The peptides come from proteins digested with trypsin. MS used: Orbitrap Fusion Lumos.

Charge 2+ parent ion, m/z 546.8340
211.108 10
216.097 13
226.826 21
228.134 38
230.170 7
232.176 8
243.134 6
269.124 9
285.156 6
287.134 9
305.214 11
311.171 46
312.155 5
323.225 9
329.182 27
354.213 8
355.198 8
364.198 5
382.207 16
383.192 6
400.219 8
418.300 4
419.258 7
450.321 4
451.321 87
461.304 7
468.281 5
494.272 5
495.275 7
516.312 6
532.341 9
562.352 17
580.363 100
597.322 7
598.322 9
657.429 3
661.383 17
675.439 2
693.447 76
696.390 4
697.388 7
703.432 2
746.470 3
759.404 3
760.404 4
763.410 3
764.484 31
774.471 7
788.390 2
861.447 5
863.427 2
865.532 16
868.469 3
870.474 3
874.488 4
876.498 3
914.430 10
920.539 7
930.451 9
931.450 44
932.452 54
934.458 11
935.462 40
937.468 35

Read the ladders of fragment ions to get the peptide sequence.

Since the precursor at m/z 546.8340 has charge 2+, its neutral mass is 1091.653 Da.

We read the y series from the C-terminus, starting from water plus a proton (19.018):
y1 451.321: +432.303 = K(+304.21)
y2 580.363: +129.042 = E
y3 693.447: +113.084 = L/I
y4 764.484: +71.037 = A
y5 865.532: +101.048 = T
From: last y ion; to: whole peptide (MH+); difference: 227.13 = a mass that would fit A + R, or L/I + N, or Q + V

Beginning at a proton (1.007), read the b ions from the N-terminus:
b2 228.134: +227.127 = a mass that would fit A + R, or L/I + N, or Q + V
b3 329.182: +101.048 = T
b4 400.219: +71.037 = A
From the last b ion to the whole peptide (MH+ - H2O): 674.43 = unidentified residues

Partial sequence: (227.127 Da)TALEK(tmtpro). Any L could be I.

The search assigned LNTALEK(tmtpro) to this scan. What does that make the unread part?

The gap of 227.127 is LN, calculated 227.127.
Its calculated mass is 1091.651 Da, and the precursor gives 1091.653.

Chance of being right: 0.99
Annotated peaks: 580.363 y2, 451.321 y1, 693.447 y3, 311.171 b3-H2O, 228.134 b2, 764.484 y4, 329.182 b3, 562.352 y2-H2O, 865.532 y5, 382.207 b4-H2O, 216.097 int. NT, 305.214 cleaved tag, 211.108 b2-NH3, 287.134 int. NTA, 269.124 int. NTA-H2O, 400.219 b4, 243.134 int. LE, 383.192 b4-NH3, 312.155 b3-NH3, 746.470 y4-H2O, 675.439 y3-H2O